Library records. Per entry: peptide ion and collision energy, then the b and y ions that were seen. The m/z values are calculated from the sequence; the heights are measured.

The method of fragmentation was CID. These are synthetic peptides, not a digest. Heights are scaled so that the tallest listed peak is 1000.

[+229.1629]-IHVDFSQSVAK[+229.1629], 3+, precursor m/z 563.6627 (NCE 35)
<pre>
[347.708] 53 b4 2+
[376.276] 263 y1
[381.240] 26 y5 2+
[421.242] 79 b5 2+
[447.313] 1000 y2
[464.758] 79 b6 2+
[480.313] 26 b2
[528.787] 368 b7 2+
[546.381] 250 y3
[555.803] 39 y8 2+
[579.382] 26 b3
[605.337] 13 y9 2+
[621.838] 408 b9 2+
[633.413] 184 y4
[657.356] 382 b10 2+
[694.409] 53 b4
[761.472] 26 y5
[841.477] 53 b5
[928.509] 39 b6
</pre>

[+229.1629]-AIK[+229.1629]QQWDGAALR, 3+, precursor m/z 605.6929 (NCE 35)
<pre>
[175.119] 20 y1
[301.207] 40 b1
[359.240] 10 y3
[386.278] 70 b3 2+
[414.291] 30 b2
[450.308] 60 b4 2+
[458.735] 20 y8 2+
[487.299] 500 y5
[514.337] 180 b5 2+
[607.377] 20 b6 2+
[664.890] 1000 b7 2+
[693.401] 40 b8 2+
[701.394] 50 y10 2+
[728.919] 230 b9 2+
[757.936] 50 y11 2+
[764.438] 210 b10 2+
[771.549] 10 b3
[788.405] 60 y7
[820.980] 100 b11 2+
[899.608] 10 b4
[916.464] 20 y8
[1027.666] 10 b5
[1044.522] 10 y9
</pre>

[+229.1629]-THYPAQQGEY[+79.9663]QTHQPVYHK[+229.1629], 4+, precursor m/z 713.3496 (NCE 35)
<pre>
[257.171] 60 y2 2+
[316.174] 80 b3 2+
[331.218] 40 b1
[338.703] 130 y3 2+
[364.700] 20 b4 2+
[376.276] 170 y1
[379.884] 10 y7 3+
[388.237] 10 y4 2+
[400.219] 210 b5 2+
[413.566] 10 y8 3+
[436.763] 240 y5 2+
[456.252] 20 y9 3+
[464.248] 360 b6 2+
[468.277] 360 b2
[500.793] 20 y6 2+
[513.335] 300 y2
[528.277] 300 b7 2+
[537.262] 60 y10 3+
[556.788] 180 b8 2+
[569.322] 70 y7 2+
[580.277] 50 y11 3+
[599.284] 210 y12 3+
[617.607] 140 b13 3+
[619.846] 50 y8 2+
[621.309] 190 b9 2+
[631.340] 860 b3
[641.970] 50 y13 3+
[660.293] 310 b14 3+
[676.398] 360 y3
[683.875] 50 y9 2+
[684.656] 350 y14 3+
[692.644] 360 b15 3+
[725.667] 100 b16 3+
[728.393] 20 b4
[740.686] 650 y16 3+
[742.824] 70 b10 2+
[775.466] 80 y4
[780.021] 80 b17 3+
[795.041] 380 y17 3+
[799.430] 250 b5
[805.390] 270 y10 2+
[806.853] 110 b11 2+
[825.708] 90 b18 3+
[840.727] 50 y18 3+
[857.377] 40 b12 2+
[869.911] 100 y11 2+
[872.519] 590 y5
[898.422] 1000 y12 2+
[925.907] 90 b13 2+
[927.489] 260 b6
[962.451] 20 y13 2+
[989.936] 310 b14 2+
[1000.578] 30 y6
[1026.480] 20 y14 2+
[1038.462] 10 b15 2+
[1055.547] 70 b7
[1061.999] 40 y15 2+
[1087.997] 60 b16 2+
[1110.526] 40 y16 2+
[1112.569] 20 b8
[1137.637] 10 y7
[1169.528] 40 b17 2+
[1238.684] 10 y8
[1241.611] 10 b9
</pre>

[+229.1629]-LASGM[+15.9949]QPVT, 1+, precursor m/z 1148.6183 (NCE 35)
<pre>
[343.254] 45 b1
[414.291] 101 b2
[501.323] 124 b3
[558.345] 146 b4
[705.380] 180 b5
[735.334] 22 y7
[806.371] 56 y8
[833.439] 865 b6
[930.492] 101 b7
[1029.560] 1000 b8
</pre>

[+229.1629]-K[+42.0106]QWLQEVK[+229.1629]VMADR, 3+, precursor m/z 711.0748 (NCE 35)
<pre>
[357.710] 30 b3 2+
[361.183] 10 y3
[400.276] 90 b1
[414.252] 10 b4 2+
[474.779] 20 y6 2+
[492.223] 40 y4
[524.313] 90 y7 2+
[528.334] 100 b2
[542.803] 10 b6 2+
[588.834] 30 y8 2+
[591.292] 50 y5
[592.337] 40 b7 2+
[652.863] 40 y9 2+
[714.414] 70 b3
[770.966] 240 b8 2+
[802.445] 100 y11 2+
[820.500] 150 b9 2+
[827.498] 80 b4
[866.474] 150 y12 2+
[886.021] 120 b10 2+
[921.539] 70 b11 2+
[948.550] 40 y6
[955.556] 40 b5
[979.053] 1000 b12 2+
[1047.618] 20 y7
[1084.599] 70 b6
[1176.661] 20 y8
[1183.667] 30 b7
[1304.719] 20 y9
[1417.803] 10 y10
</pre>

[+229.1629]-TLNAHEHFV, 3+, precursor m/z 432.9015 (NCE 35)
<pre>
[265.155] 80 y2
[266.132] 10 y4 2+
[331.218] 20 b1
[334.661] 50 y5 2+
[370.180] 80 y6 2+
[383.724] 900 b5 2+
[402.214] 250 y3
[444.302] 20 b2
[448.245] 60 b6 2+
[516.775] 1000 b7 2+
[531.256] 30 y4
[558.345] 40 b3
[590.309] 130 b8 2+
[629.382] 40 b4
[668.315] 20 y5
[766.441] 10 b5
[895.484] 30 b6
</pre>

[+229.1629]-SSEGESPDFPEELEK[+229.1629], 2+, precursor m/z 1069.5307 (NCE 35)
<pre>
[317.202] 20 b1
[376.276] 140 y1
[404.234] 20 b2
[505.318] 90 y2
[533.277] 120 b3
[590.298] 70 b4
[618.402] 120 y3
[719.341] 360 b5
[747.445] 110 y4
[806.373] 280 b6
[876.488] 50 y5
[903.426] 10 b7
[973.540] 460 y6
[1018.453] 1000 b8
[1120.609] 870 y7
[1165.521] 230 b9
[1235.636] 50 y8
[1262.574] 10 b10
[1332.688] 320 y9
[1391.616] 50 b11
[1419.720] 220 y10
[1520.659] 50 b12
[1548.763] 20 y11
[1605.785] 110 y12
[1633.743] 30 b13
[1734.827] 20 y13
[1762.786] 60 b14
[1821.859] 20 y14
</pre>

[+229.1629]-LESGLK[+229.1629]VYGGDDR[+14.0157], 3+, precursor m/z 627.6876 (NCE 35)
<pre>
[189.135] 40 y1
[304.162] 170 y2
[343.254] 10 b1
[472.297] 30 b2
[533.231] 10 y5
[543.850] 70 b6 2+
[576.814] 10 y8 2+
[593.384] 70 b7 2+
[661.867] 10 y10 2+
[674.916] 60 b8 2+
[696.295] 20 y6
[703.426] 20 b9 2+
[705.383] 50 y11 2+
[731.937] 20 b10 2+
[769.904] 30 y12 2+
[789.451] 1000 b11 2+
[795.363] 20 y7
[846.964] 370 b12 2+
</pre>